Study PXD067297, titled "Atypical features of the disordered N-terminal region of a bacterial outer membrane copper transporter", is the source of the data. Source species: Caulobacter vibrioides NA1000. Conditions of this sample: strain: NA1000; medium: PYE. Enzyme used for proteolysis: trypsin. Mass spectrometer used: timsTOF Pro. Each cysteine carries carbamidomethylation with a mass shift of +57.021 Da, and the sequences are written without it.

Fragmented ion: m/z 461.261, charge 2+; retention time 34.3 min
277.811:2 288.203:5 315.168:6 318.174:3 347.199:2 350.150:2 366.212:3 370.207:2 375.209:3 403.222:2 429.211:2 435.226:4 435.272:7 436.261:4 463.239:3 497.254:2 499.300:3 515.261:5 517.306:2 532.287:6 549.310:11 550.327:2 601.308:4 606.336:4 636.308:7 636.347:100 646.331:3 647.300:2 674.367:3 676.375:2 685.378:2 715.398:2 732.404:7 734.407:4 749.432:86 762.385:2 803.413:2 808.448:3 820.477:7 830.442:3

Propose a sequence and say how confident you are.
  TALSNFIR: high

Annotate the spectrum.
y5 636.35; y6 749.43; y4 549.31; y6-NH3 732.40; y3 435.27; y4-NH3 532.29; LSN internal 315.17; y2 288.20; y6-H2O^2 366.21

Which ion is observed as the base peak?
The peak at m/z 636.347 belongs to y5, i.e. the last 5 residues (SNFIR), charge 1+.

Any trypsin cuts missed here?
There are none.

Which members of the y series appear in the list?
y2, y3, y4, y5 and y6.

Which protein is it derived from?
DNA 3'-5' helicase (uvrD, A0A0H3C7U0), residues 492 to 499.